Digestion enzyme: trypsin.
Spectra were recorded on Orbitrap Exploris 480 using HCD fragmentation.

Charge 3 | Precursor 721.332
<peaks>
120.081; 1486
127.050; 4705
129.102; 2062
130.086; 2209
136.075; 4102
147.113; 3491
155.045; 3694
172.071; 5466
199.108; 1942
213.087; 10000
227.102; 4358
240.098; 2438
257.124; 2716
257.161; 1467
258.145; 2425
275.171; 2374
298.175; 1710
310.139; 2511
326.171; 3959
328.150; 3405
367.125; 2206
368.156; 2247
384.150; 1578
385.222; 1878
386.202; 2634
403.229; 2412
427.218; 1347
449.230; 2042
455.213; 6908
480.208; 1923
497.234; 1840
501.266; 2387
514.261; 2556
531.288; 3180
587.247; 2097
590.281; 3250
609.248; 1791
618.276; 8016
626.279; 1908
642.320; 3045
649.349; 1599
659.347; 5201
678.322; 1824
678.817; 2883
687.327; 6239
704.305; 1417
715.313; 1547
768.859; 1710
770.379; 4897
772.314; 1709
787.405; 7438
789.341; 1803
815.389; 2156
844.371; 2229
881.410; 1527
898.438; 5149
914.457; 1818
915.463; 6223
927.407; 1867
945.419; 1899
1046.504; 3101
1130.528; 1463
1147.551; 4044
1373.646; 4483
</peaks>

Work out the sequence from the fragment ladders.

A precursor at m/z 721.332 with charge 3+ means a neutral mass of 2160.974 Da.

The y ladder begins at 19.018 (water plus a proton) and is read from the C-terminus:
y1 147.113: +128.095 = K
y2 275.171: +128.058 = Q
y3 403.229: +128.058 = Q
y4 531.288: +128.059 = Q
y5 659.347: +128.059 = Q
y6 787.405: +128.058 = Q
y7 915.463: +128.058 = Q
y8 1046.504: +131.041 = M
y9 1147.551: +101.047 = T
y11 1373.646: +226.095 = a gap (could be E + P, in either order)
Spacing between the final y ion and MH+: 788.34 = an open gap

b series, read from the N-terminus, starting from a proton (1.007):
b2 172.071: +171.064 = a gap (could be G + N, in either order)
b4 384.150: +212.079 = a gap (could be D + P, in either order)
b5 497.234: +113.084 = L/I
b6 626.279: +129.045 = E
b7 789.341: +163.062 = Y

Result: {171.064}{212.079}LEY{226.095}TMQQQQQQK, incomplete where a mass is shown. Any L could be I.

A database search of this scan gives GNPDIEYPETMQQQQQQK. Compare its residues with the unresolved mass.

GN accounts for the 171.064 gap (calc. 171.064).
PD accounts for the 212.079 gap (calc. 212.080).
PE accounts for the 226.095 gap (calc. 226.095).
The whole peptide comes to 2160.975 Da, against 2160.974 measured.

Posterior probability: 0.99
Marked peaks:
129.102: y1-18
130.086: y1-17
136.075: Y immonium
147.113: y1
155.045: b2-17
172.071: b2
199.108: internal-PE-28
213.087: internal-PD
227.102: internal-PE
257.124: internal-QQ
257.161: y2-18
258.145: y2-17
275.171: y2
310.139: internal-PET-18
326.171: internal-PDI
328.150: internal-PET
367.125: b4-17
384.150: b4
385.222: y3-18
386.202: y3-17
403.229: y3
455.213: internal-PDIE
480.208: b5-17
497.234: b5
514.261: y4-17
531.288: y4
587.247: internal-PETMQ
609.248: b6-17
618.276: internal-PDIEY
626.279: b6
642.320: y5-17
659.347: y5
678.322: y11-18^2
678.817: y11-17^2
687.327: y11^2
768.859: y12^2
770.379: y6-17
772.314: b7-17
787.405: y6
789.341: b7
881.410: y14-17^2
898.438: y7-17
915.463: y7
1046.504: y8
1130.528: y9-17
1147.551: y9
1373.646: y11